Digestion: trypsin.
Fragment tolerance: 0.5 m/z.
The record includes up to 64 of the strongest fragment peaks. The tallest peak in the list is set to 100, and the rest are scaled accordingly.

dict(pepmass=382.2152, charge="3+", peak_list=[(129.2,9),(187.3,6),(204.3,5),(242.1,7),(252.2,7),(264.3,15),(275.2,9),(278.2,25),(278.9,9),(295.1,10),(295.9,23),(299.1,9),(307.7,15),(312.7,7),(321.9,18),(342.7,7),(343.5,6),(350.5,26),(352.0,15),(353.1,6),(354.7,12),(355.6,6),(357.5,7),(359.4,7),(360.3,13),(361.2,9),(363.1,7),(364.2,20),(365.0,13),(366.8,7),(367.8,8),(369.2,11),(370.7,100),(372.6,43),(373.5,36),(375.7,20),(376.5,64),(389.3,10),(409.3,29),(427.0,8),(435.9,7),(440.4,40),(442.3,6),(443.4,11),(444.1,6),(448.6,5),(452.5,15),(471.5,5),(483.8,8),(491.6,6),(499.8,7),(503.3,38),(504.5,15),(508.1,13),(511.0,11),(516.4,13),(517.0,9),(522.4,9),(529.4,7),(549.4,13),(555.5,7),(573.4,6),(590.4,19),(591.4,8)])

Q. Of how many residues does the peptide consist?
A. Peptide length = 11 residues.

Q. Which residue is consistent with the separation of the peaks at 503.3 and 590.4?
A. A gap of 87.1 fits serine (S), residue mass 87.0.

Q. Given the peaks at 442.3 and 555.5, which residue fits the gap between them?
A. The distance between the peaks is 113.2, which fits the residue mass of leucine or isoleucine (L/I), 113.1.

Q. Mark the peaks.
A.
204.3	y2 +GK
275.2	y3 +A
389.3	y4 +N
503.3	y5 +N
252.2	y5(2+)
590.4	y6 +S
295.9	y6(2+)
452.5	y9(2+) +AEL
516.4	y10(2+) +K
242.1	b2 +IK
442.3	b4 +AE
555.5	b5 +L
278.2	b5(2+)
321.9	b6(2+) +S
435.9	b8(2+) +NN
499.8	b10(2+) +AG
376.5	precursor-H2O(3+)
504.5	y5 13C
591.4	y6 13C

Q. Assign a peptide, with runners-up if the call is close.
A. IKAELSNNAGK 99%